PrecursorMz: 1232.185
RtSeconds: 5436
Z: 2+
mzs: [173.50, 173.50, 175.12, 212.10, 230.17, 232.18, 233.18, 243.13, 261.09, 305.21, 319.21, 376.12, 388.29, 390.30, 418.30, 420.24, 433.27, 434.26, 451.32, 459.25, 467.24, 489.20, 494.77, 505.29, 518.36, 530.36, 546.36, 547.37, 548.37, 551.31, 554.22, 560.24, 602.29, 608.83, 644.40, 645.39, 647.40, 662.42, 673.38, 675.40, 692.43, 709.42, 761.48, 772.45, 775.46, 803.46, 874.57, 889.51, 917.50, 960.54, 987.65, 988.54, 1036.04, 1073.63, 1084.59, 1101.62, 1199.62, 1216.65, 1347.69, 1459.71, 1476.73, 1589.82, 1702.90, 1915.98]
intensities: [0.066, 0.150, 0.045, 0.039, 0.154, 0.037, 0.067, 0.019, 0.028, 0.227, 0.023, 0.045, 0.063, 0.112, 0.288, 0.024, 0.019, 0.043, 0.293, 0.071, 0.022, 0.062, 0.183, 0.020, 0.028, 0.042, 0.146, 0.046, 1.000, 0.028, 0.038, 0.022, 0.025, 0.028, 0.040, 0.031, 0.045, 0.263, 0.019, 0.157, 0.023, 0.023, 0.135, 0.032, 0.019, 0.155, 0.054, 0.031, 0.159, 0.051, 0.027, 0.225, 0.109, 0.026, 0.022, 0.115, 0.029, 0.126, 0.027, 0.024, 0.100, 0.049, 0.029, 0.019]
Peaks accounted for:
451.32 → y1
548.37 → y2
662.42 → y3
761.48 → y4
874.57 → y5
987.65 → y6
418.30 → b1
546.36 → b2
675.40 → b3
803.46 → b4
917.50 → b5
988.54 → b6
1101.62 → b7
1216.65 → b8
1347.69 → b9
1476.73 → b10
1589.82 → b11
1702.90 → b12
530.36 → y2-H2O
644.40 → y3-H2O
645.39 → y3-NH3
1084.59 → b7-NH3
1199.62 → b8-NH3
1459.71 → b10-NH3
390.30 → a1
518.36 → a2
647.40 → a3
775.46 → a4
889.51 → a5
960.54 → a6
1073.63 → a7
212.10 → internal NP
243.13 → internal EI
261.09 → internal ME
376.12 → internal DME
489.20 → internal IDME
305.21 → tag ion
Best match: [TMTpro]-LQEQNAIDMEIIVNPK[TMTpro] (secure, 99%)
Modifications: a TMTpro tag on the N-terminus and a TMTpro tag on K16; Chemical formula: C96[13C]14H185N23[15N]4O33S; Explained intensity: 75%; Backbone bonds with an ion: 15 of 15; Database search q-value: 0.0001; Residues whose order the peaks leave open: none

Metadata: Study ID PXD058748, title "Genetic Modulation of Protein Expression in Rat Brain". Sample source (organism): Rattus norvegicus. Sample details: material: whole brain. Enzyme: trypsin. Instrument: Orbitrap Fusion; fragmentation: HCD.